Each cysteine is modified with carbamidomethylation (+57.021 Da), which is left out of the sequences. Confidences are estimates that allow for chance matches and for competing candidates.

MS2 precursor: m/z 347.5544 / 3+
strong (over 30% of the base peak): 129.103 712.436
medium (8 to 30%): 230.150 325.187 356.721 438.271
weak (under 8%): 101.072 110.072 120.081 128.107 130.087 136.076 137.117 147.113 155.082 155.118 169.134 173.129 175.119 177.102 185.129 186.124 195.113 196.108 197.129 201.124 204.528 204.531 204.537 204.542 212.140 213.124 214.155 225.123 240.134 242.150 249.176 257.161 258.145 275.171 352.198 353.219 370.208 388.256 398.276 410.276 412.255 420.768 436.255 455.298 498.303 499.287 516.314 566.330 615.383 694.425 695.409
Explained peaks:
m/z 147.113: y1 +K
m/z 275.171: y2 +Q
m/z 388.256: y3 +I
m/z 516.314: y4 +Q
m/z 615.383: y5 +V
m/z 712.436: y6 +P
m/z 356.721: y6++
m/z 420.768: y7++ +K
m/z 201.124: b2 +VT
m/z 129.103: y1-H2O
m/z 130.087: y1-NH3
m/z 257.161: y2-H2O
m/z 258.145: y2-NH3
m/z 498.303: y4-H2O
m/z 499.287: y4-NH3
m/z 695.409: y6-NH3
m/z 412.255: y7-NH3++
m/z 173.129: a2
m/z 325.187: internal-PVQ
m/z 370.208: internal-QIQ
m/z 438.271: internal-PVQI
m/z 566.330: internal-PVQIQ
m/z 101.072: immonium Q
Peptide: VTKPVQIQK - 0.99
Modifications: none
Molecular formula: C47H85N13O13
Calculated monoisotopic mass: 1039.6390 Da
Matched intensity: 76%
Bonds covered: 7 of 8
Source protein: RNA-binding protein 28 (RBM28, Q9NW13)
Residues: 261-269
Protein's organism: Homo sapiens
Neutral mass: 1039.641 Da
Order taken from the database: V1-T2

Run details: Taxon: Homo sapiens. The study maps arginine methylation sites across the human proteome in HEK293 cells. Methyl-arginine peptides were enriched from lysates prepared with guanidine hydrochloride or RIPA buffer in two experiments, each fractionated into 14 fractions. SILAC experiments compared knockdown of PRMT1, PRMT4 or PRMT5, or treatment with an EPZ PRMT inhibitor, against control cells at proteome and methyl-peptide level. Sample details: strain: HEK293; material: cells; method: SILAC labelling; fraction: 13. The protein sample was treated with trypsin for digestion. Note that fragmentation was by HCD.